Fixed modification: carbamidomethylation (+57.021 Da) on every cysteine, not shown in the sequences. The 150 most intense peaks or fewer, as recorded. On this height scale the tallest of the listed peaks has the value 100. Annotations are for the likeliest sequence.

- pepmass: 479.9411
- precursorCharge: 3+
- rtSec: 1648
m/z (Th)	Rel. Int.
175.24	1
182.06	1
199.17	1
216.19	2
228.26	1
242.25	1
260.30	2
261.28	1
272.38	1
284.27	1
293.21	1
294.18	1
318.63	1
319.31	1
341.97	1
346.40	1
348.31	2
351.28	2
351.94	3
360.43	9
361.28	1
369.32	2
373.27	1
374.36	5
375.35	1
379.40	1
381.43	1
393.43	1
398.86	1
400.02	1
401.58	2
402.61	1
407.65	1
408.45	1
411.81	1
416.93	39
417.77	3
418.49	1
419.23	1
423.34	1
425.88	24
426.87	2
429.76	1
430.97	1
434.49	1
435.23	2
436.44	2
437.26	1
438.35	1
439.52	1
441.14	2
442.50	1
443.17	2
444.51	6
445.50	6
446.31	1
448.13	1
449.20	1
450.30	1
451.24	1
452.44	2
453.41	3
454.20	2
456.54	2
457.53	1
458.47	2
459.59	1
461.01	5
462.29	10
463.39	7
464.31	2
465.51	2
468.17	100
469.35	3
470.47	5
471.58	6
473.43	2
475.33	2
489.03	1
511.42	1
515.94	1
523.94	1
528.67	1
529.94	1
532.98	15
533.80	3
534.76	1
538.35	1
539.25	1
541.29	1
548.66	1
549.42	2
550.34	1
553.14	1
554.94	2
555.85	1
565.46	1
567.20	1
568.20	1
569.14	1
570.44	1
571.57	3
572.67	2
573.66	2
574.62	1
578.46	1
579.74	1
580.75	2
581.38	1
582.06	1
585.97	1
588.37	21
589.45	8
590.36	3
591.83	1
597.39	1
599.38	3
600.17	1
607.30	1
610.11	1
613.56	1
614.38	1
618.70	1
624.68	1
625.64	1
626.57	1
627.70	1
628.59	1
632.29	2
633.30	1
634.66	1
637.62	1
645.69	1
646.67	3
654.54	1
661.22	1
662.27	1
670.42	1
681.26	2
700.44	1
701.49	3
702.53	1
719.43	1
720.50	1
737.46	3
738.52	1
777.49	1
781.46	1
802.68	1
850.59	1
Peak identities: 260.30 y(2)+, 374.36 y(3)+, 475.33 y(4)+, 588.37 y(5)+, 701.49 y(6)+, 549.42 b(6)+, 737.46 b(8)+, 425.88 b(9)++, 532.98 b(11)++, 646.67 b(13)++, 360.43 b(8)-H2O++, 416.93 b(9)-H2O++, 375.35 y(3)+ 13C, 550.34 b(6)+ 13C, 589.45 y(5)+ 13C, 702.53 y(6)+ 13C, 738.52 b(8)+ 13C
Ranked matches:
1. HGAPSVSTILTNIK (99%)
Mods: none
Elemental formula: C63H108N18O20
Precursor mass error: +1.9 ppm
Share of listed intensity explained: 33%
Cleavages seen: 7 of 13
Measured neutral mass: 1436.801 Da
Order not fixed by the main ion series: H1-V6, S7-T8

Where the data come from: The origin of the sample is Leishmania infantum. The sample: material: promastigote cells; genotype: 3xmyc-mCherry::SKP1 tagged; treatment: anti-myc pull-down, bait SKP1; extract: anti-myc immunoprecipitate, on-bead tryptic digest. Digestion protease: trypsin. MS2 spectra: CID, acquired on LTQ Orbitrap Velos. MS2 resolution: low (0.5 m/z tolerance).